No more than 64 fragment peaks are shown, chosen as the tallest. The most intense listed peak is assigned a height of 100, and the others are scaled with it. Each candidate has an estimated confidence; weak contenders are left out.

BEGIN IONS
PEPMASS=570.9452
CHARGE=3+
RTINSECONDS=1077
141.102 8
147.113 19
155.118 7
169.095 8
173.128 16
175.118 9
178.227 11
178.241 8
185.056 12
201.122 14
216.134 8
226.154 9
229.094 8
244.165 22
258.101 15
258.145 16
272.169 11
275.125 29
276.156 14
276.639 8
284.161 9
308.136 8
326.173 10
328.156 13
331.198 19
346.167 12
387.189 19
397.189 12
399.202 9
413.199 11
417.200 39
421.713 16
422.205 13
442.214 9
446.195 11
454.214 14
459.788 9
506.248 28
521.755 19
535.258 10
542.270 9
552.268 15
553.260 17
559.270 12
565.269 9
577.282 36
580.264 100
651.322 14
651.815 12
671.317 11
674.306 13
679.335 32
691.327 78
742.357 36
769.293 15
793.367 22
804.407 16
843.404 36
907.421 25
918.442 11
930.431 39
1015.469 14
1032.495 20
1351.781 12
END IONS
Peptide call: HHAAYVNNLNATEEK (99%)
Modifications: none; Mass error: +0.9 ppm; Explained intensity: 54%; Backbone bonds with an ion: 12 of 14; Source protein: Superoxide dismutase [Mn], mitochondrial (Sod2, P09671); Position in protein: 54-68; Neutral mass: 1709.814 Da; Order not fixed by the main ion series: T12-E13
Ions assigned: y1+ (147.113) | int(NN) (229.094) | y2-H2O+ (258.145) | b2+ (275.125) | y2+ (276.156) | b3-H2O+ (328.156) | b3+ (346.167) | y3-H2O+ (387.189) | b7++ (397.189) | b4+ (417.200) | b8++ (454.214) | y4+ (506.248) | a5+ (552.268) | y5-H2O+ (559.270) | parent-NH3+++ (565.269) | y5+ (577.282) | b5+ (580.264) | y6-NH3+ (674.306) | b6+ (679.335) | y6+ (691.327) | b7+ (793.367) | y7+ (804.407) | b8+ (907.421) | y8+ (918.442) | y9-NH3+ (1015.469) | y9+ (1032.495)

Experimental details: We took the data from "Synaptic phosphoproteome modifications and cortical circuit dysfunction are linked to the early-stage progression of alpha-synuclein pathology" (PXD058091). Derived from Mus musculus. Experimental condition: strain: C57; material: sensorimotor cortex homogenate; treatment: alpha-synuclein preformed fibrils; time: 3 months post-injection; extract: phosphopeptide enrichment (PolyMAC). Proteolytic enzyme: trypsin. Instrument: Orbitrap Fusion Lumos (fragmentation by HCD).